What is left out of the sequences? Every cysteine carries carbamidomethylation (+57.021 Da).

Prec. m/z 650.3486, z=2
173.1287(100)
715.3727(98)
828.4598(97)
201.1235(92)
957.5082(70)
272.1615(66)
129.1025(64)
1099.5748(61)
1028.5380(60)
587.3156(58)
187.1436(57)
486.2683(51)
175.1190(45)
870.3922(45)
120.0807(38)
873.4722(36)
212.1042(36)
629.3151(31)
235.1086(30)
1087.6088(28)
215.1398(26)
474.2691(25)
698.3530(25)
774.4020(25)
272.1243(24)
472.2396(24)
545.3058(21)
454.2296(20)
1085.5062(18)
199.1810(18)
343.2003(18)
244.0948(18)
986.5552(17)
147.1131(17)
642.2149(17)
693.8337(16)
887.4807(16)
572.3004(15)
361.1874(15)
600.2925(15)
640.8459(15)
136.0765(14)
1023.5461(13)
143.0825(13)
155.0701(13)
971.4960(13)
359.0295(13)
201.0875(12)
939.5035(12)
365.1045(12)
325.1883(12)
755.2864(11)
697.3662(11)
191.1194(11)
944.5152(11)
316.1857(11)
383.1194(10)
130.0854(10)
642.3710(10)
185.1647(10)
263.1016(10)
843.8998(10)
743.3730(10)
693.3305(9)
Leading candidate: SLAAEIQTPVDR [very strong]
Mods: none
Chemical formula: C55H94N16O20
Monoisotopic mass: 1298.6830 Da
Error: -0.3 ppm
Intensity explained: 52%
Cleavages seen: 8 of 11
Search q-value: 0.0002
Precursor neutral mass: 1298.683 Da
Annotation:
- 175.12: y1
- 486.27: y4
- 587.32: y5
- 715.37: y6
- 828.46: y7
- 957.51: y8
- 1028.54: y9
- 1099.57: y10
- 201.12: b2
- 272.16: b3
- 343.20: b4
- 472.24: b5
- 697.37: y6-H2O
- 698.35: y6-NH3
- 325.19: b4-H2O
- 454.23: b5-H2O
- 173.13: a2
- 143.08: int. AA
- 201.09: int. AE
- 272.12: int. AAE

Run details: Proteins were proteolysed with trypsin. MS/MS on LTQ Orbitrap Elite, fragmentation by HCD.